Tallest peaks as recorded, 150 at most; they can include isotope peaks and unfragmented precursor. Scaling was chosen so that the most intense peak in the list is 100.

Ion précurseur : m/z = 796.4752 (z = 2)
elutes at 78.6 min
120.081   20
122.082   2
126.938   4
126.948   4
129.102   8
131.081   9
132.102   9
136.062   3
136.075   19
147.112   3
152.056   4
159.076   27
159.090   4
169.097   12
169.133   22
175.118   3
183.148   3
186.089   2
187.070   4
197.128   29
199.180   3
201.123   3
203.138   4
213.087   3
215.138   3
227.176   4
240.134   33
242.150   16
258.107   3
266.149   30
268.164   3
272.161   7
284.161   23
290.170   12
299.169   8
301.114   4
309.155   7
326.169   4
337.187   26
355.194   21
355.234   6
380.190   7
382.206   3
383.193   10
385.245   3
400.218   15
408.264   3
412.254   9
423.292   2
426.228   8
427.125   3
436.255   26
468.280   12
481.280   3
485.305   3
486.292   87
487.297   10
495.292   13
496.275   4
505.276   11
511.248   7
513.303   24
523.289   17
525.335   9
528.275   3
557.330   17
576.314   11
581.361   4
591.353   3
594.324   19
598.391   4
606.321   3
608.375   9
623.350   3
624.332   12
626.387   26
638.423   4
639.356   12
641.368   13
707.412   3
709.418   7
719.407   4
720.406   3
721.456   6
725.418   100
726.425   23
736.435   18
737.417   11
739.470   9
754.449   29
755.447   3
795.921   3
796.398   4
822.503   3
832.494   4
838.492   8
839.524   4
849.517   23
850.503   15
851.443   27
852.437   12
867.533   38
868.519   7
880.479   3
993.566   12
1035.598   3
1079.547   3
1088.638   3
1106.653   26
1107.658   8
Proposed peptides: {"LQTGLQLIPAAPVSAL": "95%"}
PTMs: none
Precursor error: +0.8 ppm
Cleavages seen: 11 of 15
Protein match: Lethal(2) giant larvae protein-like 1 (Llgl1, A0A2B4RN89)
Location: 582-597
Organism: Stylophora pistillata
Specificity: one end was not made by the enzyme
Stretches of unproven order: L1-Q2, T3-G4, P9-A10, P12-V13
Peak assignments:
m/z 131.08: internal TG-CO
m/z 132.10: y1
m/z 159.08: internal TG
m/z 169.10: internal PA
m/z 169.13: internal PV-CO
m/z 197.13: internal PV
m/z 199.18: internal LI-CO
m/z 203.14: y2
m/z 227.18: internal LI
m/z 240.13: internal PAA
m/z 242.15: b2
m/z 266.15: internal PVS-H2O
m/z 268.16: internal APV
m/z 272.16: y3-H2O
m/z 284.16: internal PVS
m/z 290.17: y3
m/z 299.17: internal GLQ
m/z 326.17: b3-NH3
m/z 337.19: internal PAAP
m/z 355.23: internal LQL
m/z 382.21: b4-H2O
m/z 383.19: b4-NH3
m/z 400.22: b4
m/z 412.25: internal GLQL
m/z 436.26: internal PAAPV
m/z 468.28: y5-H2O
m/z 485.31: a5
m/z 486.29: y5
m/z 487.30: y5 isotope
m/z 495.29: b5-H2O
m/z 496.28: b5-NH3
m/z 513.30: b5
m/z 523.29: internal PAAPVS
m/z 557.33: y6
m/z 623.35: b6-H2O
m/z 624.33: b6-NH3
m/z 641.37: b6
m/z 707.41: y8-H2O
m/z 725.42: y8
m/z 726.43: y8 isotope
m/z 736.44: b7-H2O
m/z 737.42: b7-NH3
m/z 754.45: b7
m/z 755.45: b7 isotope
m/z 838.49: y9
m/z 849.52: b8-H2O
m/z 850.50: b8-NH3
m/z 867.53: b8
m/z 1088.64: b11-H2O
m/z 1106.65: b11
m/z 1107.66: b11 isotope

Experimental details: The sample was digested using trypsin. The technique used to fragment the peptides was HCD.